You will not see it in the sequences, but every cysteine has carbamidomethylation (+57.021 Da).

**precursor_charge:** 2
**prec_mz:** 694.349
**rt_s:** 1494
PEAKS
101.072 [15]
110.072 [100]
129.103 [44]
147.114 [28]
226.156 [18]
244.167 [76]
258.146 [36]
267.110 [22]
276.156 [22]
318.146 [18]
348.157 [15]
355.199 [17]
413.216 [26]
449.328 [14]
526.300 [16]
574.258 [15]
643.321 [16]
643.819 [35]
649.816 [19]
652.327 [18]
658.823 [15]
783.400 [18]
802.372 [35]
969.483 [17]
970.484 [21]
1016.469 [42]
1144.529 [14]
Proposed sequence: SRASGDLDVDQPK [strong]
Formula: C56H94N18O23
Theoretical neutral mass: 1386.6739 Da
Share of listed intensity explained: 42%
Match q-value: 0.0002
Protein: Latent-transforming growth factor beta-binding protein 1 (LTBP1, F6W6E8)
Residues: 1325-1337
Taxon: Equus caballus
Neutral mass: 1386.683 Da
Order taken from the database: S1-D6, L7-D8, V9-D10
Labelled peaks: y2 at 244.167, y1-H2O at 129.103, b10 at 1016.469, b8 at 802.372, y1 at 147.114, y2-H2O at 226.156, y3-NH3 at 355.199, imm(Q) at 101.072, b6 at 574.258, b11 at 1144.529

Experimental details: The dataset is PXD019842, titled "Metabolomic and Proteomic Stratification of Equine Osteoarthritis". organism=Equus caballus. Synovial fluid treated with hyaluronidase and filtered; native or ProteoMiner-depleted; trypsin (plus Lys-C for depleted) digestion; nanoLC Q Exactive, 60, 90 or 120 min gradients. Recorded for this sample: material: synovial fluid; extract: ProteoMiner depleted. The proteins had been digested by trypsin. Data acquired on Q Exactive.